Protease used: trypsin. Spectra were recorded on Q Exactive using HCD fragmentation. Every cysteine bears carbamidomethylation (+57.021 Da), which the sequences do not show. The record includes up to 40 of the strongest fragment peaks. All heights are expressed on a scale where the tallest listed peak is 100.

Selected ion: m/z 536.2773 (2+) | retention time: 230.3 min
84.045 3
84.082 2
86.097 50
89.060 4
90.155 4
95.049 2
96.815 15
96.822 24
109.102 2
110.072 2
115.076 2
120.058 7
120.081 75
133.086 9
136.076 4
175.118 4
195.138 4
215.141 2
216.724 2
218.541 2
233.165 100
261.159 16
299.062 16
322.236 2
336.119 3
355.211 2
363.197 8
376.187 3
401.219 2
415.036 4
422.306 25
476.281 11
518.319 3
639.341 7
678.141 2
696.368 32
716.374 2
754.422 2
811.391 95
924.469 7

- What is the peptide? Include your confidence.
  FIDGYLSTR - 99%

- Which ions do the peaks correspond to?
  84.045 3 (n/a)
84.082 2 (n/a)
86.097 50 (imm(L/I))
89.060 4 (n/a)
90.155 4 (n/a)
95.049 2 (n/a)
96.815 15 (n/a)
96.822 24 (n/a)
109.102 2 (n/a)
110.072 2 (n/a)
115.076 2 (n/a)
120.058 7 (n/a)
120.081 75 (imm(F))
133.086 9 (n/a)
136.076 4 (imm(Y))
175.118 4 (y1)
195.138 4 (n/a)
215.141 2 (n/a)
216.724 2 (n/a)
218.541 2 (n/a)
233.165 100 (a2)
261.159 16 (b2)
299.062 16 (n/a)
322.236 2 (n/a)
336.119 3 (int DGY)
355.211 2 (n/a)
363.197 8 (y3)
376.187 3 (b3)
401.219 2 (n/a)
415.036 4 (n/a)
422.306 25 (n/a)
476.281 11 (y4)
518.319 3 (n/a)
639.341 7 (y5)
678.141 2 (n/a)
696.368 32 (y6)
716.374 2 (n/a)
754.422 2 (n/a)
811.391 95 (y7)
924.469 7 (y8)